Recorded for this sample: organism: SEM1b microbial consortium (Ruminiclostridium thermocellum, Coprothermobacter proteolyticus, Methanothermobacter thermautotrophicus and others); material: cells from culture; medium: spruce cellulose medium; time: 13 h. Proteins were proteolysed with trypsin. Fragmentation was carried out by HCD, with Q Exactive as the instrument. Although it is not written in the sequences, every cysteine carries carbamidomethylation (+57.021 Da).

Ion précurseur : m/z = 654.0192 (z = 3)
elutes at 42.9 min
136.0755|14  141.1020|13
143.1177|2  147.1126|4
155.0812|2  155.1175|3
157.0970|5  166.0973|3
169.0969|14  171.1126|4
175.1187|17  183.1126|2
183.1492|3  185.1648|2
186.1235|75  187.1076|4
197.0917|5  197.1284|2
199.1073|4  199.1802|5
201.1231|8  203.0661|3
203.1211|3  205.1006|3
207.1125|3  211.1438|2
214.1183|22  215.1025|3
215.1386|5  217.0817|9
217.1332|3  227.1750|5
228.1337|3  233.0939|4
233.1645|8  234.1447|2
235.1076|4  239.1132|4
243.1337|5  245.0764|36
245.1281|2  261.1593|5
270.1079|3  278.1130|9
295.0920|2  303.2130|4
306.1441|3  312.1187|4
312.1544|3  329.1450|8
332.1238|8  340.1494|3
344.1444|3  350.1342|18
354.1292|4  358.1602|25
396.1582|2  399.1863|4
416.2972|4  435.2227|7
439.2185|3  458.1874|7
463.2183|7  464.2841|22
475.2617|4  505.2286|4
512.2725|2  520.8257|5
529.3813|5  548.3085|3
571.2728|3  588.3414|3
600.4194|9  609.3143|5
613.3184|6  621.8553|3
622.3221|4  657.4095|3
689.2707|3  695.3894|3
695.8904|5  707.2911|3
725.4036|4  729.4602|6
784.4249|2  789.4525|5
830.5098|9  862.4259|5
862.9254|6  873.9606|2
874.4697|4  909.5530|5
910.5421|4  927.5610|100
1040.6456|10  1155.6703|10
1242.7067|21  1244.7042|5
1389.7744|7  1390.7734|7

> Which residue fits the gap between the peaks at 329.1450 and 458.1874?
The step is 129.0424; glutamate (E) has residue mass 129.0426 and matches it.

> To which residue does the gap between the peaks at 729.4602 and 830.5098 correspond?
The spacing comes out at 101.0496. That corresponds to threonine (T), residue mass 101.0477.

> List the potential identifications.
NVDELFSDIPTEALLKR
ID confidence: secure, 99%

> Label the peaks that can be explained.
y(8) at 927.56, a(2) at 186.12, internal DE at 245.08, internal DEL at 358.16, b(2) at 214.12, y(8)^2 at 464.28, y(11) at 1242.71, internal FSD at 350.13, y(1) at 175.12, y(9) at 1040.65, y(10) at 1155.67, y(7) at 830.51, internal DE-28 at 217.08, y(5) at 600.42, internal FSD-18 at 332.12, b(3) at 329.15, internal LF-28 at 233.16, y(12) 13C at 1390.77, internal LFSD at 463.22, y(12) at 1389.77, b(4) at 458.19, y(6) at 729.46, internal LF at 261.16, y(12)^2 13C at 695.89, internal LL at 227.18, internal EL at 243.13, internal EL-28 at 215.14, internal LL-28 at 199.18, b(2)-17 at 197.09, y(8)-18 at 909.55, y(4) at 529.38, y(9)^2 at 520.83, internal DELF at 505.23, y(3) at 416.30, internal FS at 235.11, y(8)-17 at 910.54, internal VD-28 at 187.11, y(2) at 303.21, y(15)^2 13C at 874.47, internal PTEA at 399.19, b(3)-17 at 312.12, internal PT at 199.11, internal PT-28 at 171.11, internal FS-28 at 207.11, y(12)^2 at 695.39, internal VDE at 344.14, internal DEL-18 at 340.15, internal IP-28 at 183.15, y(11)^2 at 621.86, internal VD at 215.10, internal SD at 203.07, b(5) at 571.27, y(15)^2 at 873.96, internal PTEAL at 512.27, internal IP at 211.14

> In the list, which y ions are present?
y1, y2, y3, y4, y5, y6, y7, y8, y9, y10, y11, y12 and y15.

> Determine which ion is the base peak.
The peak at m/z 927.5610 is assigned to y(8), which represents the last 8 residues (PTEALLKR), charge 1+.

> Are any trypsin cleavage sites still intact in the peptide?
1, on the C-terminal side of K16.